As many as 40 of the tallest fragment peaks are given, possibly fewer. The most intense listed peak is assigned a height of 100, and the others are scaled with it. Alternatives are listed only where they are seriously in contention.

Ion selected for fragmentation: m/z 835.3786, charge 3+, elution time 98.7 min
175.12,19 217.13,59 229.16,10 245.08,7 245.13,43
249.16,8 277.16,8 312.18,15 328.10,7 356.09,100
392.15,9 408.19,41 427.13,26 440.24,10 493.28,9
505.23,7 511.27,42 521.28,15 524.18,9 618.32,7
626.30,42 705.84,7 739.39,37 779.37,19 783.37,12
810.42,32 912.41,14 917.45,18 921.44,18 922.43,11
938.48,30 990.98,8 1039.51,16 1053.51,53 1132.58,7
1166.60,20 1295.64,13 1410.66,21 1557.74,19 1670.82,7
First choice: C(+39.99)DPAPFYLFDEIDQALDAQHR (prob. 70%) / anything else (prob. 30%)
Observed mass: 2503.114 Da
Fragment matches: 356.09 (b3); 217.13 (int(PF-CO)); 1053.51 (y9); 245.13 (int(PF)); 511.27 (y4); 626.30 (y5); 408.19 (int(PFY)); 739.39 (y6); 810.42 (y7); 938.48 (y8); 427.13 (b4); 1410.66 (y12); 1166.60 (y10); 1557.74 (y13); 175.12 (y1); 779.37 (y13(2+)); 917.45 (y15(2+)); 1039.51 (y17(2+)); 521.28 (int(PFYL)); 312.18 (y2); 1295.64 (y11); 783.37 (int(PFYLFD)); 440.24 (y3); 392.15 (int(FDE)); 524.18 (b5); 990.98 (y16(2+)); 249.16 (int(YL-CO)); 277.16 (int(YL)); 705.84 (y12(2+)); 328.10 (a3); 1670.82 (y14); 245.08 (int(DE)); 505.23 (int(LFDE))

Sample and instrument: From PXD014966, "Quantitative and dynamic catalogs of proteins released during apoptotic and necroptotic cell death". The sample is from Homo sapiens. The sample: time: 7 h; method: label-free. The protease used was trypsin. For these spectra the fragmentation method was HCD.